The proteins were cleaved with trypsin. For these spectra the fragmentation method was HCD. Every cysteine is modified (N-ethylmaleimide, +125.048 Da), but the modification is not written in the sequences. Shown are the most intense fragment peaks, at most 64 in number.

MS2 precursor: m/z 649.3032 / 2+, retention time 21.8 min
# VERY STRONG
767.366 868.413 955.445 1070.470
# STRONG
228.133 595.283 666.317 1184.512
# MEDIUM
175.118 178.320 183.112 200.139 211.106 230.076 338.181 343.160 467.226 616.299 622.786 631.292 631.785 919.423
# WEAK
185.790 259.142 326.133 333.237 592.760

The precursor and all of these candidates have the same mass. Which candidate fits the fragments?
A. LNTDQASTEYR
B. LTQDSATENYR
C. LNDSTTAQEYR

C fits best. Series b and y, matched ions: 7 for A, 5 for B and 13 for C.

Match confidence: firm, 99%
What each peak is: 175.118 [y1]; 200.139 [a2]; 211.106 [b2-NH3]; 228.133 [b2]; 230.076 [ND internal]; 326.133 [b3-NH3]; 338.181 [y2]; 343.160 [b3]; 467.226 [y3]; 592.760 [y10++]; 595.283 [y4]; 666.317 [y5]; 767.366 [y6]; 868.413 [y7]; 955.445 [y8]; 1070.470 [y9]; 1184.512 [y10]